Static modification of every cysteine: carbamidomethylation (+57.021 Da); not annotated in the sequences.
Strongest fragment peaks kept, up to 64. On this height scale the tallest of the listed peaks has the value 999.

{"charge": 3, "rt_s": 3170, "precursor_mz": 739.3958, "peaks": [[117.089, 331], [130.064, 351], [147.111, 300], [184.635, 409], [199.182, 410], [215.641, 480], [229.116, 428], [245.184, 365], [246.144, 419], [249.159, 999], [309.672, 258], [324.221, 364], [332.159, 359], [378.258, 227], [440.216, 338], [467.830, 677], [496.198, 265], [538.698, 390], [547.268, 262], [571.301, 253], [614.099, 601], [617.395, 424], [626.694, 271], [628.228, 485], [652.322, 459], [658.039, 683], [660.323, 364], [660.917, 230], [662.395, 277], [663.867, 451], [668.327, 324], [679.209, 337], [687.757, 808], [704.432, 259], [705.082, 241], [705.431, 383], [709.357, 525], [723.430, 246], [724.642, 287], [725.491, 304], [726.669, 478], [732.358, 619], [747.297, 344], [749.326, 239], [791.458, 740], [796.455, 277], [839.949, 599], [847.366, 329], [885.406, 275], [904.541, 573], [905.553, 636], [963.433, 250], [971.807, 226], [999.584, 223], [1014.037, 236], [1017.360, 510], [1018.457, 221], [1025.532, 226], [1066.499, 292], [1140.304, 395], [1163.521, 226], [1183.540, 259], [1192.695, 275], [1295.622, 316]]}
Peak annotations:
147.11  y1
617.40  y5
704.43  y6
791.46  y7
904.54  y8
440.22  b3
668.33  b5
249.16  a2
What it could be:
1) LYYVEELDSSLISSFPLLK (high, 90%)
Elemental formula: C105H162N20O32 | Monoisotopic mass: 2215.1664 Da | Precursor mass error: -0.4 ppm | Matched intensity: 16% | Backbone bonds with an ion: 7 of 18 | Order not fixed by the main ion series: L1-Y3, V4-E5, E6-L11, F15-L18

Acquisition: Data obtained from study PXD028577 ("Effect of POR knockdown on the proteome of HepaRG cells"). Organism: Homo sapiens. Recorded for this sample: strain: HepaRG; material: differentiated HepaRG cells. The proteins had been digested by trypsin. MS/MS acquired on 6550 iFunnel Q-TOF LC/MS.